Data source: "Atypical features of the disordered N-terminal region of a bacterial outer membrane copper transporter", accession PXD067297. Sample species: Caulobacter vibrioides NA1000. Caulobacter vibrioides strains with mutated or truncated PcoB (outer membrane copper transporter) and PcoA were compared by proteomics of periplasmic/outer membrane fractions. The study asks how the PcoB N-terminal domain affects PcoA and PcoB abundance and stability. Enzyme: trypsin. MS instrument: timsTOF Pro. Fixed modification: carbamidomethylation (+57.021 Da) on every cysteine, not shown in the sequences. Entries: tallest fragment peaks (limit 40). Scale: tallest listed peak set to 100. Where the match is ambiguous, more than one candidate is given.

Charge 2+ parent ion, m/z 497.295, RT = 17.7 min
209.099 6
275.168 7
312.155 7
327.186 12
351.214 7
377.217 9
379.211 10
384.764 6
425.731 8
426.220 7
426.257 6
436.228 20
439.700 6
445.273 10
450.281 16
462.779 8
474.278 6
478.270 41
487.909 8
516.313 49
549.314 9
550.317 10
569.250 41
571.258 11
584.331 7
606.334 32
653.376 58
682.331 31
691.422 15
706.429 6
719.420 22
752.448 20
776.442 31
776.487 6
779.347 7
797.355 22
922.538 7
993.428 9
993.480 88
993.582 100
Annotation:
275.17	y3
445.27	y5
516.31	y6
653.38	y7
327.19	y7++
752.45	y8
922.54	y10
478.27	b5
549.31	b6
606.33	b7
719.42	b8
776.44	b9
351.21	b8-H2O++
450.28	a5
691.42	a8
993.58	precursor
379.21	internal-HAGI
Candidates:
  AGIVHAGIGKA (0.99)
Modifications: none
Elemental formula: C44H76N14O12
Neutral mass: 992.575 Da
Cleavage: one end was not made by the enzyme
Stretches of unproven order: G2-I3, K10-A11